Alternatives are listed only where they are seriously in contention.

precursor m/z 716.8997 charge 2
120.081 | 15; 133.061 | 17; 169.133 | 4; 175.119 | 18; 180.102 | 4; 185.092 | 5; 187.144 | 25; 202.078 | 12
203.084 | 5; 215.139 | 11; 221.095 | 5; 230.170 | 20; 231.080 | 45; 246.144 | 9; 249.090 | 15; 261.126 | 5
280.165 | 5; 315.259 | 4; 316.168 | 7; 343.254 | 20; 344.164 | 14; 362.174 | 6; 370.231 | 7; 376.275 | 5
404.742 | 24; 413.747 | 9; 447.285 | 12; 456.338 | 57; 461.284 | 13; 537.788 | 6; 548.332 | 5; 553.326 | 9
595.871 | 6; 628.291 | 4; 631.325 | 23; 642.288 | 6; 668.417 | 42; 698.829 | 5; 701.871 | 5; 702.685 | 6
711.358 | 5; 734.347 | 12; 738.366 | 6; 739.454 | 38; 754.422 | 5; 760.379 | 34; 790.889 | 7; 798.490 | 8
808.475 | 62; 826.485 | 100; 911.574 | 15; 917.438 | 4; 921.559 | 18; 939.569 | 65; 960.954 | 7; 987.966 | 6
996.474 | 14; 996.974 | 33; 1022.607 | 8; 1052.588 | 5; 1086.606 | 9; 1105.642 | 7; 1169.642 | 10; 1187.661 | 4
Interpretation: [TMT6plex]-LLPDASLM[Oxidation]TIN - high
Calculated mass: 1431.7846 Da | Precursor error: +0.2 ppm | Backbone bonds with an ion: 9 of 10 | Precursor neutral mass: 1431.785 Da | Peptide ends: one end was not made by the enzyme | Residues the ladder does not order: P3-D4
Matched peaks: y1 133.061, y2 246.144, b1 343.254, b2 456.338, b4 668.417, b5 739.454, b6 826.485, b7 939.569, b8 1086.606, b9 1187.661, b6-H2O 808.475, b7-H2O 921.559, b8-CH4SO 1022.607, b9-H2O 1169.642, a1 315.259, a6 798.490, a7 911.574, internal-TI-CO 187.144, internal-TI 215.139, internal-M[Oxidation]T-CO 221.095, internal-M[Oxidation]T-H2O 231.080, internal-M[Oxidation]T 249.090, internal-LM[Oxidation] 261.126, internal-LM[Oxidation]T-H2O 344.164, internal-LM[Oxidation]T 362.174, tag ion 230.170

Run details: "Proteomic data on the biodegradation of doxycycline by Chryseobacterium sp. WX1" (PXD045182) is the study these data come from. The sample derives from Chryseobacterium sp. P567. The sample: strain: WX1; material: cells; time: 24 h; medium: doxycycline degradation medium. Proteins were subjected to digestion with trypsin. Instrument and fragmentation method: Orbitrap Exploris 480, HCD.